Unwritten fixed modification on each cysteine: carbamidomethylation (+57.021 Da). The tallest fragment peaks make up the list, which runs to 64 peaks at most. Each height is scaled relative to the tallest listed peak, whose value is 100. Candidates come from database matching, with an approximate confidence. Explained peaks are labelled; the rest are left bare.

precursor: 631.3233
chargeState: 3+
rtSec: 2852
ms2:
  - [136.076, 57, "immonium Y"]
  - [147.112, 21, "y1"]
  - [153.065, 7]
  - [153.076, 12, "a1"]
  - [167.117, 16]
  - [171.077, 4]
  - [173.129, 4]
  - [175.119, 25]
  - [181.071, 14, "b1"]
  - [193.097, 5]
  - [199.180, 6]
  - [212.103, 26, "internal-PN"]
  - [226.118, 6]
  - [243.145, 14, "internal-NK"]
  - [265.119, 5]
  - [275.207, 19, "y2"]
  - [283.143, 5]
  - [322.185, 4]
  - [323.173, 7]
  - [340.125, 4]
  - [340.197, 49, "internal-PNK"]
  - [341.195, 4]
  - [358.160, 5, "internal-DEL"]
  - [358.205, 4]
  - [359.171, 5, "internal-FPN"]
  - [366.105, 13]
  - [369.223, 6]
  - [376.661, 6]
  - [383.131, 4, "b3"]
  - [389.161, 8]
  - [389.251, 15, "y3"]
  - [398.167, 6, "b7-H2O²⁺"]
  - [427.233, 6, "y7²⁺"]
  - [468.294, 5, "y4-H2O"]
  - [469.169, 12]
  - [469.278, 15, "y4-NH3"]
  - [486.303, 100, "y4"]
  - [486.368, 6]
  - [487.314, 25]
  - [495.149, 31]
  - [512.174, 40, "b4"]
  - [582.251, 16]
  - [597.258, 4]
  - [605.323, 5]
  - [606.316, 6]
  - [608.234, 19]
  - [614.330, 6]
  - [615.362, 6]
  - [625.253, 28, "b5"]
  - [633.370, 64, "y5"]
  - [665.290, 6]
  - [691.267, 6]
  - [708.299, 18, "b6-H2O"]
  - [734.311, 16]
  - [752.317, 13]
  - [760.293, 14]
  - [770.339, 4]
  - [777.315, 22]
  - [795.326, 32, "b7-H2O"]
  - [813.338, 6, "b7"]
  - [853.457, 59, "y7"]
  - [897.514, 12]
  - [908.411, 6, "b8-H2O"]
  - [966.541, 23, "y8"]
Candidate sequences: {"(+43.01)-HSDELTSLLGYFPNKK": "firm"}
Modified residues: carbamylation on the N-terminus; Molecular formula: C85H130N22O27; Theoretical neutral mass: 1890.9476 Da; Precursor error: +0.3 ppm; Protein: DNA repair protein RAD50 (RAD50, Q92878); Taxon: Homo sapiens

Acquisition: The sample analysed here came from Homo sapiens. Sample details: material: lung tissue; clinical group: lung squamous cell carcinoma tumor; method: label-free LC-MS/MS, Q Exactive, basic reversed-phase fractionation; fraction: bRPLC fraction 09. Proteolysis: trypsin. Fragmentation was carried out by HCD.